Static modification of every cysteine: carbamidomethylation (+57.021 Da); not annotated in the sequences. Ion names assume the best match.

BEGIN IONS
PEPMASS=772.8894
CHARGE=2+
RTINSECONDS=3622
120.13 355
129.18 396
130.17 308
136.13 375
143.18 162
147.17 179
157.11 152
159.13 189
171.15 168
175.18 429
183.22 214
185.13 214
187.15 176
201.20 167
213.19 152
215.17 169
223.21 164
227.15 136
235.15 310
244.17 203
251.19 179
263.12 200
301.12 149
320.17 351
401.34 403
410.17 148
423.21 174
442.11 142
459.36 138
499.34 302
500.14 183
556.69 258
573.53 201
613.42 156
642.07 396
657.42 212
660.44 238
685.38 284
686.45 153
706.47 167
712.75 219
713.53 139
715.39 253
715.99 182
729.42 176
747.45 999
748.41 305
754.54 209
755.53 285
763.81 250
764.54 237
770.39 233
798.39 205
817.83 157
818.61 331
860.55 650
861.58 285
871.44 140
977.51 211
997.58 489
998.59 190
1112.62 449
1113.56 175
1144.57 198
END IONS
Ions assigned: 175.18 [y1 +R] | 401.34 [y3 +LL] | 573.53 [y5 +GD] | 660.44 [y6 +S] | 747.45 [y7 +S] | 860.55 [y8 +L] | 997.58 [y9 +H] | 1112.62 [y10 +D] | 613.42 [y11++ +L] | 642.07 [y12++ +G] | 715.39 [y13++ +F] | 263.12 [b2 +DF] | 320.17 [b3 +G] | 685.38 [b6 +LDH] | 798.39 [b7 +L] | 1144.57 [b11] | 157.11 [y1-H2O] | 729.42 [y7-H2O] | 235.15 [a2] | 657.42 [a6] | 770.39 [a7] | 499.34 [y9++ or y4-NH3] | 763.81 [precursor-H2O++] | 120.13 [imm(F)] | 686.45 [b6 M+1] | 748.41 [y7 M+1] | 861.58 [y8 M+1] | 998.59 [y9 M+1] | 1113.56 [y10 M+1]
Proposed peptide: DFGLDHLSSGDLLR [99%]
Modified residues: none | Elemental formula: C67H105N19O23 | Calculated mass: 1543.7631 Da | Intensity explained: 56% | Order not shown by the fragments: G10-D11

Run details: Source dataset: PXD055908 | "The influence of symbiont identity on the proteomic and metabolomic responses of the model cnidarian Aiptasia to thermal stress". Taxonomy: Exaiptasia diaphana. Sample conditions: material: host tissue fraction (symbionts removed). The proteins underwent trypsin digestion. Data were collected with HCD fragmentation on Orbitrap Fusion Lumos. Expect fragment mass errors of up to 0.5 m/z.